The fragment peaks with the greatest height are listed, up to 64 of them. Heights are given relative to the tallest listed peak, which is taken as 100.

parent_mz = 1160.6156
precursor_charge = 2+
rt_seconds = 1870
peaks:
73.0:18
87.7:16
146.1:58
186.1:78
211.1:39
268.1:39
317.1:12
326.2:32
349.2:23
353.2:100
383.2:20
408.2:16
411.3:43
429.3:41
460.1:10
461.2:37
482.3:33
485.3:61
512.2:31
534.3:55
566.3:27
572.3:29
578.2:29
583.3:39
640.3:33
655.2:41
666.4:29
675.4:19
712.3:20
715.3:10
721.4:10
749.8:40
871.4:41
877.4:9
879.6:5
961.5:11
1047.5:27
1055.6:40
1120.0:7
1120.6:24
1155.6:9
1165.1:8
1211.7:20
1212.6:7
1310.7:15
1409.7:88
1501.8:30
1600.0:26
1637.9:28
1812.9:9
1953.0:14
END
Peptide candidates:
#1 GPLDSNVEVVVGVPSIYLTYAK: fairly confident
Mods: none
Elemental formula: C107H170N24O33
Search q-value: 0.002
Neutral mass: 2319.217 Da
Fragment annotation: 268.1 -> b3, 383.2 -> b4, 482.3 -> y4, 566.3 -> b6-H2O, 578.2 -> y5-NH3, 666.4 -> b7-NH3, 871.4 -> y7, 1055.6 -> y9, 1211.7 -> y11, 1212.6 -> y11 isotope, 1310.7 -> y12, 1409.7 -> y13, 1637.9 -> y15

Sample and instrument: Organism: Apis mellifera. Conditions of this sample: material: sperm; time: adult male, 2-3 weeks after emergence; method: MudPIT, strong cation exchange then C18, Agilent QTOF. Proteins were cut into peptides with trypsin. Low-resolution MS/MS; allow 0.5 m/z on fragment masses.